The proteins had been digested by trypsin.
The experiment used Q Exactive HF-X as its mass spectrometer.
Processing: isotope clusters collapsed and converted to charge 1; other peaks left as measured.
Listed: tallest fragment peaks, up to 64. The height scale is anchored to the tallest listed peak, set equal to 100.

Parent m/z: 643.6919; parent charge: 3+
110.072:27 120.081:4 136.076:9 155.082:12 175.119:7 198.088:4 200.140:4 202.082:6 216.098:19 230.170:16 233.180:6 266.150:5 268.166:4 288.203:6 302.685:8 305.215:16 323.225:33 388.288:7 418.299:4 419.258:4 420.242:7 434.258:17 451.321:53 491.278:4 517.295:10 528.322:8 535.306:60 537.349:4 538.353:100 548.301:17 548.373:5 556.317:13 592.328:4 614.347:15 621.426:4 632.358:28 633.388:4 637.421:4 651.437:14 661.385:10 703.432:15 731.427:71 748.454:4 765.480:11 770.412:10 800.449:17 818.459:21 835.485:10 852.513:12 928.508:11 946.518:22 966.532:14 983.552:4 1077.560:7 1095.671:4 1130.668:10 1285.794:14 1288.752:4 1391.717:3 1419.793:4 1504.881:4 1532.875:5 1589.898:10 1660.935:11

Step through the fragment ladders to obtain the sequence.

From precursor m/z 643.6919 and charge 3+, the neutral mass comes to 1928.054 Da.

y series (read from the C-terminus; start 19.018, water plus a proton):
y1 451.321: +432.303 = K(+304.21)
y2 538.353: +87.032 = S
y3 651.437: +113.084 = L/I
y4 765.480: +114.043 = N
y5 852.513: +87.033 = S
y6 983.552: +131.039 = M
Going from the last y ion to the whole peptide (MH+): 945.51 = unidentified residues

b ladder (N-terminus first), start = proton (1.007):
b1 434.258: +433.251 = E with the terminal +304.21
b2 535.306: +101.048 = T
b3 632.358: +97.052 = P
b4 731.427: +99.069 = V
b5 818.459: +87.032 = S
b6 946.518: +128.059 = Q
b7 1077.560: +131.042 = M
b 1391.717: +314.157 = a gap (could be Q + W, in either order)
Delta mass, final b ion to full peptide (MH+ minus water): 519.33 = a gap (could be K(+304.21) + S, in either order)

The matched sequence, (+304.21)-ETPVSQMSNLSK(+304.21), has a theoretical mass of 1928.053 Da. The ladders do not distinguish L from I.

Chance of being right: 0.99
Fragment assignments: 538.353 y2, 731.427 b4, 535.306 b2, 451.321 y1, 632.358 b3, 946.518 b6, 818.459 b5, 216.098 SQ internal, 800.449 b5-H2O, 434.258 b1, 305.215 whole tag, 703.432 a4, 614.347 b3-H2O, 651.437 y3, 966.532 y6-NH3, 852.513 y5, 928.508 b6-H2O, 765.480 y4, 835.485 y5-NH3, 517.295 b2-H2O, 1077.560 b7, 202.082 SN internal, 198.088 SQ-H2O internal, 748.454 y4-NH3, 983.552 y6, 1391.717 b10